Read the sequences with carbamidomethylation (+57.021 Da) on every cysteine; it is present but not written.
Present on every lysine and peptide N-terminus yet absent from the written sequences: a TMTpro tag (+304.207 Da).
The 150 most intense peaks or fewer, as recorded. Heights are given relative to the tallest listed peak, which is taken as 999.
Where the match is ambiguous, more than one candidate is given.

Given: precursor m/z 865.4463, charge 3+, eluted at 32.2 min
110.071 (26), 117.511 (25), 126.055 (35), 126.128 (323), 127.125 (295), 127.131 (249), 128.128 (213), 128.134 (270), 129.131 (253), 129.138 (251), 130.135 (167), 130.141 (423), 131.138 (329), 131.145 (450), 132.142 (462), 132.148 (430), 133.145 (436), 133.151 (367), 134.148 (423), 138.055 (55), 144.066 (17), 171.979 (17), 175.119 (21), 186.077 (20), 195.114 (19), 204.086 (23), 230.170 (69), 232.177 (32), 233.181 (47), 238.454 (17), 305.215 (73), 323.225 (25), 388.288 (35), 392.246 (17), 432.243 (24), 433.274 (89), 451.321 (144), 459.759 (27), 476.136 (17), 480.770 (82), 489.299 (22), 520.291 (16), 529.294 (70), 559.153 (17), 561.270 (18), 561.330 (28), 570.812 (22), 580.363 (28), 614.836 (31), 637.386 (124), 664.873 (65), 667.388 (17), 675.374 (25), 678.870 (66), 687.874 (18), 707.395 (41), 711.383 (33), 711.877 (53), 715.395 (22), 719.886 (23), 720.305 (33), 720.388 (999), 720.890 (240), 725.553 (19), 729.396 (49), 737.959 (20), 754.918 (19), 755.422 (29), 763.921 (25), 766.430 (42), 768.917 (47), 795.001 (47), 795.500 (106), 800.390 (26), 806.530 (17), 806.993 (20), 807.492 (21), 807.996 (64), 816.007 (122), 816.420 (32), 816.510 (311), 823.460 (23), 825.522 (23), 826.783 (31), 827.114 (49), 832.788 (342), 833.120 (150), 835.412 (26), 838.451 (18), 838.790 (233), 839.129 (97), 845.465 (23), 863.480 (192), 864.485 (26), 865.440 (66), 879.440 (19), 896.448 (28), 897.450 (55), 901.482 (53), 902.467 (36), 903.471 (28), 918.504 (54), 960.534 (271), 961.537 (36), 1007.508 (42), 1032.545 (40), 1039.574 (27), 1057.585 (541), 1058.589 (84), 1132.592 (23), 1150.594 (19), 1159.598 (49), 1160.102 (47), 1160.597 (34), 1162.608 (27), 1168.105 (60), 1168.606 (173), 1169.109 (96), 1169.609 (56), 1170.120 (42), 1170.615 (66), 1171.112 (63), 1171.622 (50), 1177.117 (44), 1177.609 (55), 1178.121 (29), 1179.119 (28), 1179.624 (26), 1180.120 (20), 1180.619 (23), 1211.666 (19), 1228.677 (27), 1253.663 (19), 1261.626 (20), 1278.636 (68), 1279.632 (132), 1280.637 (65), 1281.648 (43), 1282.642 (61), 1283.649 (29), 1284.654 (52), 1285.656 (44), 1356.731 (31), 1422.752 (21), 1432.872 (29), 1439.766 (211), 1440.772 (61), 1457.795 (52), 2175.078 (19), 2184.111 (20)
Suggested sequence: QGANSRPVNQT[Phospho]PPPEGEK (99%)
Modified residues: phosphorylation on T11
Formula: C95[13C]14H179N28[15N]4O38P
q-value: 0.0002
Species: Homo sapiens
Measured neutral mass: 2593.317 Da
What each peak is: 126.128 is reporter | 127.125 is reporter | 127.131 is reporter | 128.128 is reporter | 128.134 is reporter | 129.131 is reporter | 129.138 is reporter | 130.135 is reporter | 130.141 is reporter | 131.138 is reporter | 131.145 is reporter | 132.142 is reporter | 132.148 is reporter | 133.145 is reporter | 133.151 is reporter | 134.148 is reporter | 195.114 is PP internal | 305.215 is intact tag | 432.243 is y5++ | 433.274 is b1+ | 451.321 is y1+ | 459.759 is b6++ | 480.770 is y6++ | 520.291 is y7-H2O++ | 529.294 is y7++ | 561.330 is b3+ | 570.812 is y8-H3PO4++ | 580.363 is y2+ | 614.836 is b9++ | 637.386 is y3+ | 675.374 is b4+ | 678.870 is b10++ | 720.388 is b11-H3PO4++ | 720.890 is b11-H3PO4++ isotope | 766.430 is y4+ | 768.917 is b12-H3PO4++ | 832.788 is precursor-H3PO4+++ | 833.120 is precursor-H3PO4+++ isotope | 845.465 is y5-H2O+ | 863.480 is y5+ | 864.485 is y5+ isotope | 865.440 is precursor+++ | 901.482 is b6-NH3+ | 918.504 is b6+ | 960.534 is y6+ | 961.537 is y6+ isotope | 1032.545 is y17-H3PO4++ | 1039.574 is y7-H2O+ | 1057.585 is y7+ | 1058.589 is y7+ isotope | 1228.677 is b9+ | 1356.731 is b10+ | 1439.766 is b11-H3PO4+ | 1440.772 is b11-H3PO4+ isotope

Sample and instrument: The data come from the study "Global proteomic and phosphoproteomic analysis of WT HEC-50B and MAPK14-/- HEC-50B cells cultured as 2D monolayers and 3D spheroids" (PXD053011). Taxon: Homo sapiens. Experimental condition: strain: HEC-50B; material: cells; time: 12 days culture; extract: phosphopeptides (Fe-NTA enrichment); mixed conditions: wild type and MAPK14 knockout, 2D monolayer and 3D spheroid; fraction: 3. Digestion was done with trypsin. The mass spectrometer used was Orbitrap Exploris 480, with HCD as the fragmentation method.